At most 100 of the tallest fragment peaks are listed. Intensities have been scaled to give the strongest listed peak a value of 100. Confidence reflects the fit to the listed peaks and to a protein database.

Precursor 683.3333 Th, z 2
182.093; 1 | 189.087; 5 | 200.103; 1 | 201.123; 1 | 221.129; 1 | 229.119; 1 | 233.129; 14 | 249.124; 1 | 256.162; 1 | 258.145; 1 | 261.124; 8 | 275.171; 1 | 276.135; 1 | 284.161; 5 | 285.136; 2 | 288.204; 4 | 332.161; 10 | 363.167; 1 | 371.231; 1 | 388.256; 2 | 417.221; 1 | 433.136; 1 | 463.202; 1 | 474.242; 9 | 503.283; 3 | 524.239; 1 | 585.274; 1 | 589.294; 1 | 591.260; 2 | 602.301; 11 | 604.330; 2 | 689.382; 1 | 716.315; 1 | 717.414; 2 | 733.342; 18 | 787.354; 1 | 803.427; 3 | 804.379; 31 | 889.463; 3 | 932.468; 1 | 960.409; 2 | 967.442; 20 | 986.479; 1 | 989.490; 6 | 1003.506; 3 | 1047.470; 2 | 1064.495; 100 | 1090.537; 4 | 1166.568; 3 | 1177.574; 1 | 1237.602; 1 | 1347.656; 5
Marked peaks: 182.093 is b2-H2O; 200.103 is b2; 258.145 is y2-NH3; 275.171 is y2; 363.167 is b3; 371.231 is y3-NH3; 388.256 is y3; 503.283 is y4; 604.330 is y5; 717.414 is y6; 889.463 is y8; 960.409 is b9-H2O; 986.479 is y9-NH3; 1003.506 is y9; 1166.568 is y10; 1237.602 is y11
Rank 1: QAYNGDLTDLQK [highly likely]
Modifications: none
Molecular formula: C58H92N16O22
Monoisotopic mass: 1364.6572 Da
Bonds covered: 9 of 11
From protein: Glutamate 5-kinase (PRO1, P32264)
Organism: Saccharomyces cerevisiae
Observed mass: 1364.652 Da
Residues whose order the peaks leave open: G5-D6, Q11-K12
Another precursor seems to contribute: TSIPYAMQGGNAR/2 at m/z 683.33, with 189.087 is b2; 417.221 is y4; 474.242 is y5; 602.301 is y6; 733.342 is y7; 804.379 is y8; 967.442 is y9; 1064.495 is y10; 1177.574 is y11

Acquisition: Sample from Saccharomyces cerevisiae. Recorded for this sample: material: affinity pull-down eluate. Digestion: trypsin. MS/MS acquired on Orbitrap Fusion Lumos. The peak lists were processed by MaxQuant, which moves fragments of known charge to their 1+ m/z.